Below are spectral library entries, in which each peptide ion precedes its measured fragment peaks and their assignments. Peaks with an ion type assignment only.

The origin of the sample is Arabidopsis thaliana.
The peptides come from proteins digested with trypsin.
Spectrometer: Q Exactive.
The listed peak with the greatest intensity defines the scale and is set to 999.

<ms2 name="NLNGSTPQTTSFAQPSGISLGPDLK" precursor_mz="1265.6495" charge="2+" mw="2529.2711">
<mz>1944.012 1083.611 1516.808 1617.853 1282.703 1718.896 729.416 1429.766 529.299 972.513 1194.640 2045.053 1211.670 1926.988 642.385 472.280 899.524 569.274 963.497 1230.593 1023.034 1065.595 986.560 587.275</mz>
<intensity>999 584 188 183 157 150 126 114 93 84 80 73 67 55 38 35 33 31 22 21 16 16 15 13</intensity>
<label>"y19" "y11" "y15" "y16" "y13" "y17" "y7" "y14" "y5" "y19(2+)" "y12-NH3" "y20" "y12" "y19-NH3" "y6" "y4" "y9" "b6-H2O" "y19-H2O(2+)" "b12-H2O" "y20(2+)" "y11-H2O" "y10" "b6"</label>
</ms2>
ID confidence: near certain

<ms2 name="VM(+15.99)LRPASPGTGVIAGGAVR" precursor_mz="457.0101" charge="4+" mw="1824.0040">
<mz>1083.566 530.307 459.269 533.279 542.287 771.424 643.393 504.770 1182.637 402.249 1019.569 753.412 591.820 513.773 925.499 463.252 684.391 707.422</mz>
<intensity>999 977 970 490 479 448 236 223 199 185 180 150 147 137 113 82 66 55</intensity>
<label>"b11" "y6" "y5" "b11-H2O(2+)" "b11(2+)" "b7" "y7" "b10-H2O(2+)" "b12" "y4" "b11-CH4SO" "b7-H2O" "b12(2+)" "b10(2+)" "b9" "b9(2+)" "b6" "b7-CH4SO"</label>
</ms2>
ID confidence: near certain

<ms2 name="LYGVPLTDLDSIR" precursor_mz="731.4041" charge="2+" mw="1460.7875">
<mz>1029.562 334.177 1185.652 819.425 515.288 603.352 932.511 1011.547 506.281 718.379 655.333</mz>
<intensity>999 180 151 78 63 52 42 31 22 18 11</intensity>
<label>"y9" "b3" "y11" "y7" "y9(2+)" "y5" "y8" "y9-H2O" "y9-H2O(2+)" "y6" "int PLTDLD"</label>
</ms2>
ID confidence: near certain

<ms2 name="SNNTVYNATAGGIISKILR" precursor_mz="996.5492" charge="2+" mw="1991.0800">
<mz>1476.861 1313.798 1128.718 1199.757 1575.934 1027.668 956.633 1458.843 987.539 1296.776 729.499 616.420 899.612 738.931 661.292 516.247 864.392 529.388</mz>
<intensity>999 427 322 217 172 172 154 125 88 44 39 37 36 32 22 19 19 11</intensity>
<label>"y14" "y13" "y11" "y12" "y15" "y10" "y9" "y14-H2O" "precursor-H2O(2+)" "y13-NH3" "y6" "y5" "y8" "y14(2+)" "b6-H2O" "b5" "b8" "y4"</label>
</ms2>
ID confidence: near certain